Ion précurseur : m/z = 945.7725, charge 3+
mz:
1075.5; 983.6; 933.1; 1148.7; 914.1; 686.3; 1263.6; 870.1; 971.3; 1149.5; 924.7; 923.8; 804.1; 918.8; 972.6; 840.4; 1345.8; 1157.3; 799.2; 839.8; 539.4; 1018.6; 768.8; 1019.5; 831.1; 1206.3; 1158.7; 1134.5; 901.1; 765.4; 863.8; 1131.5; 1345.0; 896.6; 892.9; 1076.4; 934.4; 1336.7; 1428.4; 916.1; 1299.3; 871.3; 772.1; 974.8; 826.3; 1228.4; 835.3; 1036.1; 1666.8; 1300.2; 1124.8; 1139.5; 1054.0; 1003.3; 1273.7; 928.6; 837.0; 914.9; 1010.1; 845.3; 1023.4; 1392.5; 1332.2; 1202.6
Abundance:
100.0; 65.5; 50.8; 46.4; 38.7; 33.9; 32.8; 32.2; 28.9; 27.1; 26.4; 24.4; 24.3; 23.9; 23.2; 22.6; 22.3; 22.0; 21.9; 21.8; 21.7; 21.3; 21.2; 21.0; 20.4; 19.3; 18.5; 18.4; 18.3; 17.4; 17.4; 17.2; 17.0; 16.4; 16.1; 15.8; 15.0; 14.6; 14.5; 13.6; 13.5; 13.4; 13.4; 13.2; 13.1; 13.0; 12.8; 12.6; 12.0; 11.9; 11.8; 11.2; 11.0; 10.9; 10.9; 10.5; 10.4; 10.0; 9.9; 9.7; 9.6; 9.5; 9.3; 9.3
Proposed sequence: FNEKM(+15.99)VEEGQQAEAAWTALFNDYK
P(correct): 0.99
PTMs: oxidation on M5; Formula: C126H183N31O42S; Calculated mass: 2834.2858 Da; Precursor error: +3.5 ppm; Intensity explained: 49%; Cleavages seen: 13 of 23; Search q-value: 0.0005; Protein: Transketolase (C8U37_12017, A0A2T5ID67); Organism: Trichococcus patagoniensis; Residues whose order the peaks leave open: F1-V6, G9-A12, Y23-K24
Interpreted peaks: y5 686.3 | b13^2 768.8 | y6 799.2 | b14^2 804.1 | b15^2 839.8 | y7 870.1 | y7 iso1 871.3 | b16-H2O^2 923.8 | b16^2 933.1 | y8 or y17^2 971.3 | b17^2 983.6 | b8 1023.4 | y18^2 1036.1 | b19^2 1075.5 | b20^2 1148.7 | y9 1157.3 | b21^2 1206.3 | y10 1228.4 | b22^2 1263.6 | y11 1299.3 | y11 iso1 1300.2 | b23^2 or y23^2 1345.0 | y12 1428.4

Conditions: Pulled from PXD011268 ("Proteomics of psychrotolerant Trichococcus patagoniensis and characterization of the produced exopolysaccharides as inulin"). Sample: Trichococcus patagoniensis. Conditions of this sample: strain: DSM 18806T; material: cells; treatment: growth at 30 °C; extract: French press lysate, in-gel tryptic digest; fraction: gel slice a. Cleavage enzyme: trypsin. Which instrument and fragmentation? LTQ Orbitrap and CID. Fragment m/z values are accurate only to about 0.5.